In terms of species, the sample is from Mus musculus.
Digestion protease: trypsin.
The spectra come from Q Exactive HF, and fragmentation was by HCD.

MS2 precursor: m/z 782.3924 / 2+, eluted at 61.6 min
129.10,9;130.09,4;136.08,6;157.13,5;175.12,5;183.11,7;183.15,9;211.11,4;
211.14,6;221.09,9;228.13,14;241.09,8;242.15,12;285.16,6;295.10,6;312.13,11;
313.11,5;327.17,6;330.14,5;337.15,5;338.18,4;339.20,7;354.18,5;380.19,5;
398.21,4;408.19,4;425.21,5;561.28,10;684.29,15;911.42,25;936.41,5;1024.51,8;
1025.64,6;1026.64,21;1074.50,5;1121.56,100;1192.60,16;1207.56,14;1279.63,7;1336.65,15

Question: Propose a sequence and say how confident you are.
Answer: {"LNGSAPIQVC(cam)WYR": "99%"}

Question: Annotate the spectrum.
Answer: 175.12 is y1 +R; 338.18 is y2 +Y; 684.29 is y4 +C(cam)W; 911.42 is y6 +QV; 1024.51 is y7 +I; 1121.56 is y8 +P; 561.28 is y8(2+); 1192.60 is y9 +A; 1279.63 is y10 +S; 1336.65 is y11 +G; 228.13 is b2 +LN; 285.16 is b3 +G; 211.11 is b2-17; 354.18 is b4-18; 425.21 is b5-18; 183.15 is PI-28 internal; 211.14 is PI internal; 242.15 is IQ internal; 330.14 is NGSA internal; 339.20 is PIQ internal; 136.08 is immonium Y

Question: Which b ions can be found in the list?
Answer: b2 and b3.